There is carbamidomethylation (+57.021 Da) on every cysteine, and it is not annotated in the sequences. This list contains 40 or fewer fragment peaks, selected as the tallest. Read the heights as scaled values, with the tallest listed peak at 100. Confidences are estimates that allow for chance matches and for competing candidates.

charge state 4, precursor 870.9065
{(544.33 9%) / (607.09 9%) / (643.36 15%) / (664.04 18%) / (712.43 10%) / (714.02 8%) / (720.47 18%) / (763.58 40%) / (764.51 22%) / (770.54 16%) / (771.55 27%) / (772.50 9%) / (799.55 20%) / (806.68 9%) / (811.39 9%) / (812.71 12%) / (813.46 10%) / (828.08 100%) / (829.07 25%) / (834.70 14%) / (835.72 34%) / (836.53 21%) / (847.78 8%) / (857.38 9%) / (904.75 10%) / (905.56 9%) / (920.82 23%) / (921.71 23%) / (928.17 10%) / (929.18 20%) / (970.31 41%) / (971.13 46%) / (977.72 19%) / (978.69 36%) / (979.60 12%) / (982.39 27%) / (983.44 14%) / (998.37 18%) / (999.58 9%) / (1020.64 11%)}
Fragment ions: no assignments
Top candidate: none found
Neutral mass: 3479.597 Da

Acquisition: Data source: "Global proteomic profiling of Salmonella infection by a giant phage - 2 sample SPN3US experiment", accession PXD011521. Digestion was done with trypsin. These spectra were measured on LTQ Orbitrap Velos. MS2 resolution: low (0.5 m/z tolerance).